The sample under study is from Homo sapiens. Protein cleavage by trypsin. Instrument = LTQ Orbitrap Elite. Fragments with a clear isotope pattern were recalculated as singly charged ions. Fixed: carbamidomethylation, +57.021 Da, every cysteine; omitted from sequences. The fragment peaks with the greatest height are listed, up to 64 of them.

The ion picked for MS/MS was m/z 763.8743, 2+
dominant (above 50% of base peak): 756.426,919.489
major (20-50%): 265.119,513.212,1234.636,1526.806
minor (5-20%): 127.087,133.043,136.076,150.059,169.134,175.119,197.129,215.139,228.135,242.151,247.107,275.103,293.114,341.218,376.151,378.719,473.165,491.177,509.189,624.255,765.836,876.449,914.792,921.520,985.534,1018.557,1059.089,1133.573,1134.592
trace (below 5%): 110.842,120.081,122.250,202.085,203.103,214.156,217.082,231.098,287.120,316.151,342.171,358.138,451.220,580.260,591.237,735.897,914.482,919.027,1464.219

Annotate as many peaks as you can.
175.119 -> y1 +R, 756.426 -> y6, 378.719 -> y6++, 919.489 -> y7 +Y, 1018.557 -> y8 +V, 1234.636 -> y10 +TD, 293.114 -> b2 +EY, 509.189 -> b4 +TD, 275.103 -> b2-H2O, 376.151 -> b3-H2O, 491.177 -> b4-H2O, 265.119 -> a2, 217.082 -> TD internal, 316.151 -> TDV internal, 136.076 -> Y immonium

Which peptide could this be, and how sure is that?
EYTDVYPEIIER
ID confidence: firm, 99%

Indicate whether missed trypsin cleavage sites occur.
Missed sites: 0.